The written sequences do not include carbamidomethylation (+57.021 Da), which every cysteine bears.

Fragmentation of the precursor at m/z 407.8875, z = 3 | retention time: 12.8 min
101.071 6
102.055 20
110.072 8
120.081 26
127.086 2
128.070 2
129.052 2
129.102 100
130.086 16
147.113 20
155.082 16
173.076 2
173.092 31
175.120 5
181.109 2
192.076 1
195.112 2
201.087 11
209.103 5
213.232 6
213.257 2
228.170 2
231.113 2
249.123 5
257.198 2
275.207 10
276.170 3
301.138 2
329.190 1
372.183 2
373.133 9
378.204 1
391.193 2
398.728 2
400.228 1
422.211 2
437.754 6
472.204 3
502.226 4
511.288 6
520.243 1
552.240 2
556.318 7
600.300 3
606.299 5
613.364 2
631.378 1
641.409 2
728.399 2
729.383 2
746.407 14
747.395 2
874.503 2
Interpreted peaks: y1 = 147.113 | y2 = 275.207 | y5 = 631.378 | y6 = 746.407 | y7 = 874.503 | y7++ = 437.754 | y8++ = 511.288 | b2 = 201.087 | y1-H2O = 129.102 | y1-NH3 = 130.086 | y2-H2O = 257.198 | y5-H2O = 613.364 | y6-H2O = 728.399 | y6-NH3 = 729.383 | a2 = 173.092 | internal DEQ = 373.133 | internal DEQV = 472.204 | internal EFKD = 520.243 | Q immonium = 101.071 | E immonium = 102.055 | F immonium = 120.081
Assignment: AEFKDEQVKK
Assignment confidence: 99%
Modified residues: none; Elemental formula: C54H88N14O18; Calculated mass: 1220.6401 Da; Mass error: +0.5 ppm; Backbone bonds with an ion: 6 of 9; Protein: Uncharacterized protein (DPMN_131656, A0A9D4FRV3); Taxon: Dreissena polymorpha; Measured neutral mass: 1220.641 Da; Order taken from the database: A1-E2, E6-V8

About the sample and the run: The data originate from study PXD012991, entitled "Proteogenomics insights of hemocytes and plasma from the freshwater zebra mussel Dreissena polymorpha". Derived from Dreissena polymorpha. Proteolysis was carried out with trypsin. The data come from Q Exactive.